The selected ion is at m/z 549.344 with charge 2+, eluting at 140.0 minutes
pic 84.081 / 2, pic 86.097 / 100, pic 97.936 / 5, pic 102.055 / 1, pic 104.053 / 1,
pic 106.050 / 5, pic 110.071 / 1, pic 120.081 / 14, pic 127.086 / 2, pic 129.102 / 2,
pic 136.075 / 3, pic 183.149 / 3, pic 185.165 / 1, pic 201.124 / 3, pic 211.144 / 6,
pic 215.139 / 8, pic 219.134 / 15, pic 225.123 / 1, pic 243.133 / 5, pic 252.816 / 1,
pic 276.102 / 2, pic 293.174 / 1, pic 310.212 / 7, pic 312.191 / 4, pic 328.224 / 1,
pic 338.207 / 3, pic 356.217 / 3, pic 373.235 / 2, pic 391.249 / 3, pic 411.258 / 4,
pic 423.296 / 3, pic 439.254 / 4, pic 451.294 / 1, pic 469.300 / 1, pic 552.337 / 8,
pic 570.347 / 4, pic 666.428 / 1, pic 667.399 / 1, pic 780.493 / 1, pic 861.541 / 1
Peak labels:
86.097,L/I immonium
102.055,a1
106.050,y1
183.149,internal PL-CO
201.124,y2-H2O
211.144,internal PL
215.139,a2
219.134,y2
225.123,b2-H2O
243.133,b2
310.212,internal PLV
312.191,internal LTP
328.224,a3
338.207,b3-H2O
356.217,b3
411.258,internal TPLV
423.296,internal PLVI
451.294,b4-H2O
469.300,b4
552.337,b5-H2O
570.347,b5
667.399,b6
861.541,b8-H2O
Call: ELLLTPLVIS [almost certain, 99%]
Elemental formula: C52H92N10O15
Calculated mass: 1096.6744 Da
Intensity explained: 80%
Backbone bonds with an ion: 7 of 9
Neutral mass: 1096.673 Da
Termini: one end was not made by the enzyme
Stretches of unproven order: E1-L2, L7-V8

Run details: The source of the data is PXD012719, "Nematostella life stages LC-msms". The sample derives from Nematostella vectensis. Digest: trypsin. Recorded with HCD fragmentation (instrument: Q Exactive).